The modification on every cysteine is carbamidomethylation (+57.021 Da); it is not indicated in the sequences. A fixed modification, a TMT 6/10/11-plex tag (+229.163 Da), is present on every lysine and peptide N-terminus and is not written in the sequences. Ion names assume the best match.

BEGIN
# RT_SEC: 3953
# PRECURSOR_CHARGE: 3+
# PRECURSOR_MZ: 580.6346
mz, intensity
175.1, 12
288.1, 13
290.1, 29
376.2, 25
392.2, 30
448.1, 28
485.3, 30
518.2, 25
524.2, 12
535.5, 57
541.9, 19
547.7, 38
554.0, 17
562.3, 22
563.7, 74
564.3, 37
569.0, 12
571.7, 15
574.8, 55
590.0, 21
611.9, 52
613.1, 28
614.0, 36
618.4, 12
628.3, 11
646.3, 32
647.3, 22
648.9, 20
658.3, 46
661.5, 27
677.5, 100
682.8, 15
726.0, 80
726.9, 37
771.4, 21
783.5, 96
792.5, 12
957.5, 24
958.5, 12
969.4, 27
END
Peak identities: 783.5 (b12^2 or y6), 726.0 (b11^2), 574.8 (parent-H2O^3), 611.9 (b9^2), 658.3 (b4), 547.7 (b8^2), 646.3 (y5), 485.3 (y8^2), 392.2 (y6^2), 290.1 (y2), 448.1 (b2), 661.5 (b10^2), 969.4 (y8), 518.2 (y4), 957.5 (b7), 771.4 (b5), 541.9 (y9^2), 958.5 (b7 isotope), 175.1 (y1), 628.3 (y5-H2O)
Rank 1: SMPLIGEHQVEDR, high, 99%
Molecular formula: C71[13C]4H123N20[15N]O24S
Calculated monoisotopic mass: 1738.8875 Da
Matched intensity: 54%
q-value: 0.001
Protein match: Synapsin-2 (SYN2, Q92777)
Peptide ends: one end was not made by the enzyme

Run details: The sample comes from Homo sapiens. The proteins had been digested by trypsin. The mass spectrometer used was Orbitrap Fusion, with CID as the fragmentation method. MS2 resolution: low (0.5 m/z tolerance).